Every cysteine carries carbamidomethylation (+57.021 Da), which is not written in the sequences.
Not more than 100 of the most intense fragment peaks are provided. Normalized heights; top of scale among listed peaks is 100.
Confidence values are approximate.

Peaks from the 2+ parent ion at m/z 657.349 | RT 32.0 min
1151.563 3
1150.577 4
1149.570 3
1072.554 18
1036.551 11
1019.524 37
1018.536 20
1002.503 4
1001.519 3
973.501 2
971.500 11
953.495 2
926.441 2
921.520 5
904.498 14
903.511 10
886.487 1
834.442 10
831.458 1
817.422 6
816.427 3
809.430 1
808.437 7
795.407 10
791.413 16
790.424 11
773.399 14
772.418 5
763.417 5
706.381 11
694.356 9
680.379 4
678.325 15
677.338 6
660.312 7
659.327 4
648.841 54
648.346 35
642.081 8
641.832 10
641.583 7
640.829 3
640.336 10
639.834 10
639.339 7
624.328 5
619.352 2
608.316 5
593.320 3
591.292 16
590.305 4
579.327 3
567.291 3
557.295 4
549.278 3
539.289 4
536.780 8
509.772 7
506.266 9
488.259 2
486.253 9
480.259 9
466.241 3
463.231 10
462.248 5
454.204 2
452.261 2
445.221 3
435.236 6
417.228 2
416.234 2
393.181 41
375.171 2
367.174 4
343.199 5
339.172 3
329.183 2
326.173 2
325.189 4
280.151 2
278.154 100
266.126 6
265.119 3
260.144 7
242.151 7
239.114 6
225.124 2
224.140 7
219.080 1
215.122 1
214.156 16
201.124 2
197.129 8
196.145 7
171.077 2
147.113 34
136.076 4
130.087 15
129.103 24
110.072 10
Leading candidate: QLTHQSIIN[+0.9840]MK
Conf.: confident
PTMs: deamidation on N9 | Molecular formula: C56H96N16O18S | Bond coverage: 10 of 10 | Protein: Cyclin-dependent kinase 13 (CDK13, Q14004) | Position in protein: 758-768 | Species: Homo sapiens | Precursor neutral mass: 1312.683 Da | Residues the ladder does not order: none
Peak labels: 110.072: Imm-H, 129.103: y1-H2O, 130.087: y1-NH3, 147.113: y1, 201.124: int(SI), 214.156: a2, 224.140: b2-H2O, 225.124: b2-NH3, 239.114: int(TH), 242.151: b2, 260.144: y2-H2O, 266.126: int(HQ), 278.154: y2, 325.189: b3-H2O, 326.173: b3-NH3, 329.183: int(QSI), 339.172: b6-H2O^2, 343.199: b3, 367.174: int(THQ), 375.171: y3-H2O, 393.181: y3, 452.261: b8-H2O^2, 454.204: int(THQS), 462.248: b4-H2O, 463.231: b4-NH3, 466.241: int(HQSI), 480.259: b4, 486.253: y8^2, 488.259: y4-H2O, 506.266: y4, 509.772: b9-H2O^2, 536.780: y9^2, 590.305: b5-H2O, 591.292: b5-NH3, 593.320: y10^2, 608.316: b5, 619.352: y5, 648.346: precursor-H2O^2, 648.841: precursor-NH3^2, 677.338: b6-H2O, 678.325: b6-NH3, 706.381: y6, 790.424: b7-H2O, 791.413: b7-NH3, 808.437: b7, 816.427: y7-H2O, 817.422: y7-NH3, 834.442: y7, 903.511: b8-H2O, 904.498: b8-NH3, 921.520: b8, 953.495: y8-H2O, 971.500: y8, 1018.536: b9-H2O, 1019.524: b9-NH3, 1036.551: b9, 1072.554: y9, 1149.570: b10-H2O

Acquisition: The sample analysed here came from Homo sapiens. The enzyme used for digestion was trypsin. Spectra were acquired by HCD fragmentation.